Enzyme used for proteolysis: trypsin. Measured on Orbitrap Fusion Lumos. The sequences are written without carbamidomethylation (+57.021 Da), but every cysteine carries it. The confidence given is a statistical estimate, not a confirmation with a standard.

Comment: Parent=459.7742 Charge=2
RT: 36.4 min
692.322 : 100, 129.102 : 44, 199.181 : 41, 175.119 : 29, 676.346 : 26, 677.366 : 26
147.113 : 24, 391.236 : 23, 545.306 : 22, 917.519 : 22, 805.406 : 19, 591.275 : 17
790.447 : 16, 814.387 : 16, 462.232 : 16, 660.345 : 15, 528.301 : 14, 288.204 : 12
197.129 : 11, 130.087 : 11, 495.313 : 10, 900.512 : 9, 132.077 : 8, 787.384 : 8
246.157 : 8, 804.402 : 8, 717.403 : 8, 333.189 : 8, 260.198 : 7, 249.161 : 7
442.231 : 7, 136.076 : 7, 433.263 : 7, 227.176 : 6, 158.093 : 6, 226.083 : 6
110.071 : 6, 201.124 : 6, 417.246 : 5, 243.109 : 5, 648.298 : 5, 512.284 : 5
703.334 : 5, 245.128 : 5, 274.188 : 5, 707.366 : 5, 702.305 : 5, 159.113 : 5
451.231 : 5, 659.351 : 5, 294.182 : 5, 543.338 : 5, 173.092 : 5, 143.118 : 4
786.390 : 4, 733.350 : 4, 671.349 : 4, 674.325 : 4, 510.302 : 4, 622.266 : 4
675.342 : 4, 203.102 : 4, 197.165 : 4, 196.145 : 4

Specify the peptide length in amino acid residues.
It contains 8 residues.

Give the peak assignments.
147.11 -> y1 +K | 294.18 -> y2 +F | 391.24 -> y3 +P | 677.37 -> y6 +QGT | 790.45 -> y7 +L | 129.10 -> y1-H2O | 130.09 -> y1-NH3 | 659.35 -> y6-H2O | 660.35 -> y6-NH3 | 510.30 -> b5-H2O

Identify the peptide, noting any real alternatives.
KLQGTPFK [very strong]